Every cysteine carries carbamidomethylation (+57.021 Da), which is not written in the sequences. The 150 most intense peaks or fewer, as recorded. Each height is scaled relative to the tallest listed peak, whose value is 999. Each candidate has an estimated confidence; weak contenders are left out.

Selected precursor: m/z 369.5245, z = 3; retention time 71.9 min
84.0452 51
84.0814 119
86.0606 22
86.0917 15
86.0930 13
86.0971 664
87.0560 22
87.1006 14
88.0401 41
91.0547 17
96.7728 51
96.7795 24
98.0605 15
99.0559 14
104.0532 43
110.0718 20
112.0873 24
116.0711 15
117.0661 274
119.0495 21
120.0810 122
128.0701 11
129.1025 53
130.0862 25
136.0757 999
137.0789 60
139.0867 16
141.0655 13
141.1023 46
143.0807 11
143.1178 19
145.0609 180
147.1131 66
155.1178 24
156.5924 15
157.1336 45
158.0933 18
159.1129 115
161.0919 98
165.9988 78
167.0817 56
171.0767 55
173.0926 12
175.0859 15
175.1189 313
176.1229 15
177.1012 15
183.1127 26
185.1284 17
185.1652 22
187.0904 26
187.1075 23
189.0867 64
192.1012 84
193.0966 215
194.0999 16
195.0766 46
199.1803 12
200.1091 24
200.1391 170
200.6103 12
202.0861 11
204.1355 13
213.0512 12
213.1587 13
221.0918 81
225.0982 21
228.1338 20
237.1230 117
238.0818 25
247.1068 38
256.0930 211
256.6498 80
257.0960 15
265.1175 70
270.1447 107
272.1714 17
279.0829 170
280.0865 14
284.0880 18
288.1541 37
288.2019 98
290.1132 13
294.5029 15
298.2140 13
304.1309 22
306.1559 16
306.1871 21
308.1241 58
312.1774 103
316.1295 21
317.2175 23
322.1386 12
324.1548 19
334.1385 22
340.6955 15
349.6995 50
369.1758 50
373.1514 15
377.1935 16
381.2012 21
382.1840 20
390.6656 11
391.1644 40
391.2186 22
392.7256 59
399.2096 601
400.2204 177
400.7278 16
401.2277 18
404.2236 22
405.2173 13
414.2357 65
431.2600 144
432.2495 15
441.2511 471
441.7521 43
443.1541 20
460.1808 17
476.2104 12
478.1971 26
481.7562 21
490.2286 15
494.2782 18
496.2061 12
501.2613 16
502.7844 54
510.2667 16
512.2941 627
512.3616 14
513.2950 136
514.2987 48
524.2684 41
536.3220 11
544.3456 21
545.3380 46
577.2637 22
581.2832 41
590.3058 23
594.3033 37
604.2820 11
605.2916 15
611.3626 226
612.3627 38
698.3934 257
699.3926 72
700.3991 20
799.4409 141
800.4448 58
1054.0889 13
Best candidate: SGYTSVISHR
ID confidence: 0.99
Also possible: none
Formula: C47H75N15O16; Precursor error: +0.0 ppm; Explained intensity: 65%; Cleavages seen: 9 of 9; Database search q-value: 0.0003; Neutral mass: 1105.552 Da; Order taken from the database: none
Assigned peaks: 175.1189 = y1 | 312.1774 = y2 | 156.5924 = y2²⁺ | 399.2096 = y3 | 200.1091 = y3²⁺ | 512.2941 = y4 | 256.6498 = y4²⁺ | 611.3626 = y5 | 306.1871 = y5²⁺ | 698.3934 = y6 | 349.6995 = y6²⁺ | 799.4409 = y7 | 400.2204 = y7²⁺ | 481.7562 = y8²⁺ | 510.2667 = y9²⁺ | 145.0609 = b2 | 308.1241 = b3 | 496.2061 = b5 | 158.0933 = y1-NH3 | 381.2012 = y3-H2O | 382.1840 = y3-NH3 | 494.2782 = y4-H2O | 340.6955 = y6-H2O²⁺ | 391.2186 = y7-H2O²⁺ | 501.2613 = y9-H2O²⁺ | 290.1132 = b3-H2O | 391.1644 = b4-H2O | 478.1971 = b5-H2O | 577.2637 = b6-H2O | 117.0661 = a2 | 159.1129 = SV-CO internal | 161.0919 = TS-CO internal | 171.0767 = TS-H2O internal | 185.1652 = VI-CO internal | 187.1075 = SV internal | 189.0867 = TS internal | 193.0966 = GY-CO internal | 213.1587 = VI internal | 221.0918 = GY internal | 225.0982 = SH internal | 237.1230 = YT-CO internal | 247.1068 = YT-H2O internal | 265.1175 = YT internal | 270.1447 = TSV-H2O internal | 288.1541 = TSV internal | 304.1309 = GYT-H2O internal | 322.1386 = GYT internal | 86.0971 = L/I immonium | 110.0718 = H immonium | 112.0873 = R-NH3 immonium | 136.0757 = Y immonium | 87.1006 = L/I immonium iso1 | 137.0789 = Y immonium iso1 | 176.1229 = y1 iso1 | 194.0999 = GY-CO internal iso1 | 200.6103 = y3²⁺ iso1 | 513.2950 = y4 iso1 | 514.2987 = y4 iso2 | 612.3627 = y5 iso1 | 699.3926 = y6 iso1 | 700.3991 = y6 iso2 | 800.4448 = y7 iso1

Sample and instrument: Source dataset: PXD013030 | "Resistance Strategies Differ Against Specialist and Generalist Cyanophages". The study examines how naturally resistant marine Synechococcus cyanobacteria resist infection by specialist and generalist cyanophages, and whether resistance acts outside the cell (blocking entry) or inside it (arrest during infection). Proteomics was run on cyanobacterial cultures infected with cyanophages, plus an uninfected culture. Recorded for this sample: organism: Synechococcus; treatment: cyanophage infection. Digestion of the proteins employed trypsin. Spectra were acquired by HCD fragmentation; the instrument was Q Exactive.